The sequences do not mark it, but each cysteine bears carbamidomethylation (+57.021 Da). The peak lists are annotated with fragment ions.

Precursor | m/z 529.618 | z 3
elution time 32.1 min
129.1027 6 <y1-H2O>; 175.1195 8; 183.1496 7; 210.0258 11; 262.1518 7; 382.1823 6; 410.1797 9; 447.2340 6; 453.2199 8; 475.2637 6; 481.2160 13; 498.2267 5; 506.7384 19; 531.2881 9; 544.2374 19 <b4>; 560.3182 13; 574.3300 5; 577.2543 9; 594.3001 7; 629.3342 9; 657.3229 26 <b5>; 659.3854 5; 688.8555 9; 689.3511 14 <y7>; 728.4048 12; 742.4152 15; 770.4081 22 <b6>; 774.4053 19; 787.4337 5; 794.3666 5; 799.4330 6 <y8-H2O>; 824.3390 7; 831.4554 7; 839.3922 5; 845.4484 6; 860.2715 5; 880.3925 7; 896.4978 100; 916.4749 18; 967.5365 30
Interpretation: REEEIIKEEAAAAK [probable, 90%]
Elemental formula: C67H115N19O25; Share of listed intensity explained: 18%; Cleavages seen: 4 of 13; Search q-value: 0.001; Source protein: Mitochondrial proton/calcium exchanger protein (CHLRE_15g639150v5, A0A2K3CWS2); Organism: Chlamydomonas reinhardtii; Measured neutral mass: 1585.832 Da

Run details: Origin (species): Chlamydomonas reinhardtii. Sample conditions: material: isolated lipid droplets; treatment: nitrogen starvation; genotype: abhd1-1 knockout. The protease here was trypsin. Spectrometer: Q Exactive HF.